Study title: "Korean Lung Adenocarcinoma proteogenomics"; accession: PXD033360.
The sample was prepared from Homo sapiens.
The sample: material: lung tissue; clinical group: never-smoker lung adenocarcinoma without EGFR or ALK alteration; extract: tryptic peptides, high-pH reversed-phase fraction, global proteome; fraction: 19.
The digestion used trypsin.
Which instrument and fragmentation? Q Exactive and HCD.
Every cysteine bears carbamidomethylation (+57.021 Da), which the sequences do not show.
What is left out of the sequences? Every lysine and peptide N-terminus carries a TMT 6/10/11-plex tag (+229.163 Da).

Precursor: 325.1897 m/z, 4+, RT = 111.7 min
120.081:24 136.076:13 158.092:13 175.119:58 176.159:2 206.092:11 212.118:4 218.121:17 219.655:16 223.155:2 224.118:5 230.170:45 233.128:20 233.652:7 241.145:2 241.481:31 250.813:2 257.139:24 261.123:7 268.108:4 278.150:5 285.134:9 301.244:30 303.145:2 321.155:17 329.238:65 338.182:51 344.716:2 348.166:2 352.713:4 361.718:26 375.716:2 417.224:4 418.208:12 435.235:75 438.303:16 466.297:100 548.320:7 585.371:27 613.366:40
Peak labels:
ion	m/z
y1 +R	175.119
y2 +Y	338.182
y3 +P	435.235
y3^2+	218.121
y4 +L	548.320
b1 +V	329.238
b2 +H	466.297
b2^2+	233.652
b3 +F	613.366
b4^2+ +H	375.716
b4^3+	250.813
y1-NH3	158.092
y2-NH3	321.155
y3-H2O	417.224
y3-NH3	418.208
a1	301.244
a2	438.303
a3	585.371
internal-PY-CO	233.128
internal-HF-CO	257.139
internal-PY	261.123
internal-HF	285.134
imm. F	120.081
imm. Y	136.076
cleaved tag	230.170
Top candidate: VHFHLPYR
Posterior probability: 0.99
Chemical formula: C60[13C]4H93N16[15N]O12; Monoisotopic mass: 1296.7294 Da; Precursor mass error: +0.2 ppm; Precursor neutral mass: 1296.730 Da; Order taken from the database: none